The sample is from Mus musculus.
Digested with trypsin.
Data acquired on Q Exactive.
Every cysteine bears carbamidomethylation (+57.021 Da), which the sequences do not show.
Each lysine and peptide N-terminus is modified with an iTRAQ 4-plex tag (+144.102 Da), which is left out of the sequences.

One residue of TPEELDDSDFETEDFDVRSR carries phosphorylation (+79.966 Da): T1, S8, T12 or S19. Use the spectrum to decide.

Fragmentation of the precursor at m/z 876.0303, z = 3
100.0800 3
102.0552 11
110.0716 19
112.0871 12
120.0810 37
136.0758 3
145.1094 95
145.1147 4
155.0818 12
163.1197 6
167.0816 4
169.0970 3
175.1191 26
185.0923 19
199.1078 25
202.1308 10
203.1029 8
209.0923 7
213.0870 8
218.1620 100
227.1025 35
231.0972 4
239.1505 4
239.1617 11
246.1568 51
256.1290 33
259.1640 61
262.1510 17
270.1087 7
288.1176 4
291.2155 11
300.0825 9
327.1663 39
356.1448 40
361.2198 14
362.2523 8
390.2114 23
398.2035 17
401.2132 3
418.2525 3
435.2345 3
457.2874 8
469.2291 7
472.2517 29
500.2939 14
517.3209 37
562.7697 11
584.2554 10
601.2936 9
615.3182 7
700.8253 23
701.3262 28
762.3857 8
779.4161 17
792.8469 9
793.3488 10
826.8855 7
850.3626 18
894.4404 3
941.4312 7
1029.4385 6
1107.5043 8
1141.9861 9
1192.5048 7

The position is S8, as in TPEELDDS[Phospho]DFETEDFDVRSR. Take y9^2+ at 562.7697 and y11^2+ at 700.8253: this evidence fits S8 and not T12. Supporting ion data: b1 at 246.1568, b3 at 472.2517 and b4 at 601.2936. Fit: S8, not T1. ion(s): y4^2+ at 259.1640, y4 at 517.3209 and y11^2+ at 700.8253 | fits: S8 | does not fit: S19.

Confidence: highly likely, 90%
Peak identities: {"218.1620": "a1", "145.1094": "cleaved tag", "259.1640": "y4^2+", "246.1568": "b1", "356.1448": "int. PEE", "517.3209": "y4", "120.0810": "imm(F)", "227.1025": "int. PE", "472.2517": "b3", "701.3262": "y11^2+ M+1", "175.1191": "y1", "199.1078": "int. PE-CO", "700.8253": "y11^2+", "390.2114": "y6^2+", "850.3626": "y14-H3PO4^2+", "262.1510": "y2", "779.4161": "y6", "500.2939": "y4-NH3", "112.0871": "imm(R-NH3)", "102.0552": "imm(E)", "562.7697": "y9^2+", "584.2554": "int. PEELD", "793.3488": "y13-H3PO4^2+ M+1", "1141.9861": "y19-H3PO4^2+", "601.2936": "b4", "792.8469": "y13-H3PO4^2+", "762.3857": "y6-NH3", "1107.5043": "y9-NH3", "203.1029": "int. ET-CO", "213.0870": "int. ET-H2O", "469.2291": "int. PEEL", "209.0923": "int. PE-H2O", "615.3182": "y5-NH3", "231.0972": "int. ET", "894.4404": "y7", "418.2525": "y3"}